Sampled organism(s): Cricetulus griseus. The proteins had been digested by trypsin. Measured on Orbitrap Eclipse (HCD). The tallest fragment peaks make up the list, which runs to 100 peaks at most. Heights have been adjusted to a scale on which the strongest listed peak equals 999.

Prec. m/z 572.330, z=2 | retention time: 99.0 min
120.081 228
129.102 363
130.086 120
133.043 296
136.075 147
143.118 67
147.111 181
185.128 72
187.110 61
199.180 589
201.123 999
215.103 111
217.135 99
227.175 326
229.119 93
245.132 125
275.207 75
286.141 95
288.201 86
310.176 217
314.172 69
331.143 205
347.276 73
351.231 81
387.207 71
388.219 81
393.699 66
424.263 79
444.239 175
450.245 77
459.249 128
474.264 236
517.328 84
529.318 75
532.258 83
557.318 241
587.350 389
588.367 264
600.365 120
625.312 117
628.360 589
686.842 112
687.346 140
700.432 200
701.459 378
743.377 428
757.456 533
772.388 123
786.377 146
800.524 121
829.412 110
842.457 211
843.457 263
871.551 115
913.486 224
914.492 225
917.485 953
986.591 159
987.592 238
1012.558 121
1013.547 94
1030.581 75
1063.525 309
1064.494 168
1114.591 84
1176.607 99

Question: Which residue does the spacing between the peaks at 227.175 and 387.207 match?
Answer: A residue mass of 160.031, that of cysteine (C) with carbamidomethylation, matches the observed gap of 160.032.

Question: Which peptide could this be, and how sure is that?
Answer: LLC(+57.02)GLLADRL, 99%

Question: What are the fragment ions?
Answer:
  917.485 y(8)
  199.180 a(2)
  757.456 y(7)
  587.350 y(5)
  227.175 b(2)
  133.043 immonium C(cam)
  557.318 b(5)
  474.264 y(4)
  331.143 int(LC(+57.02)G)
  700.432 y(6)
  459.249 y(8)^2
  1012.558 b(9)
  1013.547 y(9)-17
  288.201 y(2)
  450.245 y(8)-18^2
  1030.581 y(9)
  529.318 a(5)
  387.207 b(3)

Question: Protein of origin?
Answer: Macrophage migration inhibitory factor (Mif, G3HY08), residues 79 to 88.

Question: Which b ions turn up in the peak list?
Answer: b2, b3, b5 and b9.

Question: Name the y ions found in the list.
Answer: y2, y4, y5, y6, y7, y8 and y9.

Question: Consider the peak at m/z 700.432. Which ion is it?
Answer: The annotation at m/z 700.432 is y(6), which stands for the last 6 residues (LLADRL), charge 1+.